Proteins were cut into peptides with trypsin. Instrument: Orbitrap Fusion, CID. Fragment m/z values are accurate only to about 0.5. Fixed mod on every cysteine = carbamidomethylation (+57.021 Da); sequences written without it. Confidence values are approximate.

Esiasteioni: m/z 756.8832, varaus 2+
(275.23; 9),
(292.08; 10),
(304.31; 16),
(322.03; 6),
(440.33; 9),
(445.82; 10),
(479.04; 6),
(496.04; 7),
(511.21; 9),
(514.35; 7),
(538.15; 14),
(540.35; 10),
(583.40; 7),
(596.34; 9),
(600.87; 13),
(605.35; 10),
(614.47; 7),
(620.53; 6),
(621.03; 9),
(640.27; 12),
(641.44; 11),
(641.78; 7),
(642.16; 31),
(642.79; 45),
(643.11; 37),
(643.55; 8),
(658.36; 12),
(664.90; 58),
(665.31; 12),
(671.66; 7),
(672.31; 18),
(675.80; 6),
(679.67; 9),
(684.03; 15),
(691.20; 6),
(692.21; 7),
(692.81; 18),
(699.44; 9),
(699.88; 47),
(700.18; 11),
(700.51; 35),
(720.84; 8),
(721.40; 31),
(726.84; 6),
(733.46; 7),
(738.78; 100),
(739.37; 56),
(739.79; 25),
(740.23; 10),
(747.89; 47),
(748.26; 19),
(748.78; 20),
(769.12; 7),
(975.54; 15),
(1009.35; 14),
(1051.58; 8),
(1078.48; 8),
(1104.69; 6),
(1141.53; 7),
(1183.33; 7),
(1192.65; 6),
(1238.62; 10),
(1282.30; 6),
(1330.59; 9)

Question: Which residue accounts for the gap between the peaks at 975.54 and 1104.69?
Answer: The residue matching the gap of 129.15 is glutamate (E), residue mass 129.04.

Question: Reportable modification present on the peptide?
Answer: No, there is none to report.

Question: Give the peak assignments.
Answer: 275.23 = y(2) +QK, 975.54 = y(8), 1104.69 = y(9) +E, 596.34 = y(10)++ +S, 664.90 = y(11)++ +H, 721.40 = y(12)++ +I, 322.03 = b(3) +AIH, 538.15 = b(5) +SE, 1238.62 = b(11), 684.03 = b(12)++ +Q, 304.31 = b(3)-H2O, 747.89 = precursor-H2O++

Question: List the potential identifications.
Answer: AIHSEPNFRGEQK
Assignment confidence: near certain
Not ruled out: nothing close

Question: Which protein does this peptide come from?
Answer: Alpha-glucan water dikinase 1, chloroplastic (GWD1, Q9SAC6), residues 679 to 691; the same sequence is also encoded elsewhere (other genes: 3).

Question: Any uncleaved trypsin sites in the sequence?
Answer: Number missed: 1, directly after R9.

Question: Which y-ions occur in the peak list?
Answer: y2, y8, y9, y10, y11 and y12.